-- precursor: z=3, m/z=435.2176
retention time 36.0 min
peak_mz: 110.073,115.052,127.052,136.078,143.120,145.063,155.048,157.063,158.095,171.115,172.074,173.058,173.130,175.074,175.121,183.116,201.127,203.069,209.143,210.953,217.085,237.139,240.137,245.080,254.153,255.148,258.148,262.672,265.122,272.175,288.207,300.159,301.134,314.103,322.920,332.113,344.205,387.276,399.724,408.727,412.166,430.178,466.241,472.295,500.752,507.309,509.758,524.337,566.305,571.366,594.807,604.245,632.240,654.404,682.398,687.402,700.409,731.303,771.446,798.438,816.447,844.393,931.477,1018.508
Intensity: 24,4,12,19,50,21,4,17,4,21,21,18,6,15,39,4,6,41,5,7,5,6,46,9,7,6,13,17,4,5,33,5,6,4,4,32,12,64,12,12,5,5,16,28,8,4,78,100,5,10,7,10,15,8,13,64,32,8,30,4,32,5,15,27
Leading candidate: N(+0.98)GISDEYHVIR
Est. probability: 99%
Competing matches: nothing close
Chemical formula: C56H86N16O20
Calculated monoisotopic mass: 1302.6204 Da
Intensity explained: 75%
From protein: Glutaryl-CoA dehydrogenase, mitochondrial (GCDH, Q92947)
Residues: 392-402
Organism: Homo sapiens
Measured neutral mass: 1302.631 Da
Marked peaks:
y4: 524.337
y8 2+: 509.758
y3: 387.276
y5: 687.402
int GI-CO: 143.120
int SD: 203.069
y1: 175.121
y2: 288.207
int SDE: 332.113
y6: 816.447
y8: 1018.508
imm H: 110.073
int GI: 171.115
a2: 145.063
imm Y: 136.078
b2: 173.058
y4 2+: 262.672
y7 2+: 466.241
int SD-CO: 175.074
y7: 931.477
a3: 258.148
y6-H2O 2+: 399.724
y5 2+: 344.205
y6 2+: 408.727
int DE: 245.080
y8-H2O 2+: 500.752
y10 2+: 594.807
int HV: 237.139
int YH: 301.134
int IS-CO: 173.130
int IS: 201.127
int HV-CO: 209.143
int EYH-H2O: 412.166
y9 2+: 566.305
int DE-CO: 217.085
int EYH: 430.178
int SDE-H2O: 314.103
y6-H2O: 798.438
b2-H2O: 155.048
y1-NH3: 158.095
y4-NH3: 507.309
int IS-H2O: 183.116

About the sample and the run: The analysed material came from Homo sapiens. Precursors were fragmented using HCD.